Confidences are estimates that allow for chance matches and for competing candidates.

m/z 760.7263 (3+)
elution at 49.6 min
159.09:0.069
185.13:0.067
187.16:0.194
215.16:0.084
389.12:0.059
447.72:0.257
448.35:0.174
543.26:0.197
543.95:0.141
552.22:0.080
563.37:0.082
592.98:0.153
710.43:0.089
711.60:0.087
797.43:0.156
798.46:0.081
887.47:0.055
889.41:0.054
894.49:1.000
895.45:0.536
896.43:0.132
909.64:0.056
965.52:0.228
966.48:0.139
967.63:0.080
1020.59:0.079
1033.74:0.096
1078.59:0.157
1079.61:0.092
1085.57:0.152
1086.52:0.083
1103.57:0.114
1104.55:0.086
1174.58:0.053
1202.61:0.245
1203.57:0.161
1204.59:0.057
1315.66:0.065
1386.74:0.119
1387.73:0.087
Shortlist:
1) TIEQSRTEASVLAPSFYQPR (90%)
Modified residues: none; Calculated mass: 2279.1546 Da; Mass error: +1.1 ppm; Explained intensity: 79%; Cleavages seen: 8 of 19; Protein: Unconventional myosin-IXa (Myo9a, Q8C170); Residues: 1539-1558
Fragment assignments:
159.09:0.069 (none)
185.13:0.067 (none)
187.16:0.194 (a2)
215.16:0.084 (b2)
389.12:0.059 (none)
447.72:0.257 (y7^2+)
448.35:0.174 (none)
543.26:0.197 (b10-18^2+)
543.95:0.141 (none)
552.22:0.080 (b10^2+)
563.37:0.082 (y4)
592.98:0.153 (b11-18^2+)
710.43:0.089 (y5)
711.60:0.087 (none)
797.43:0.156 (y6)
798.46:0.081 (none)
887.47:0.055 (none)
889.41:0.054 (none)
894.49:1.000 (y7)
895.45:0.536 (y7 isotope)
896.43:0.132 (none)
909.64:0.056 (none)
965.52:0.228 (y8)
966.48:0.139 (y8 isotope)
967.63:0.080 (none)
1020.59:0.079 (none)
1033.74:0.096 (y18^2+)
1078.59:0.157 (y9)
1079.61:0.092 (y9 isotope)
1085.57:0.152 (b10-18)
1086.52:0.083 (b10-18 isotope)
1103.57:0.114 (b10)
1104.55:0.086 (b10 isotope)
1174.58:0.053 (none)
1202.61:0.245 (b11)
1203.57:0.161 (b11 isotope)
1204.59:0.057 (none)
1315.66:0.065 (b12)
1386.74:0.119 (b13)
1387.73:0.087 (b13 isotope)

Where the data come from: The specimen is from Mus musculus. Experimental condition: strain: TX1072 female embryonic stem cell line or derived clone; material: embryonic stem cell nuclear extract; extract: anti-FLAG immunoprecipitation, on-bead digest. The digestion used trypsin. Mass spectrometer Orbitrap Fusion, fragmentation HCD. MS2 resolution: low (0.5 m/z tolerance).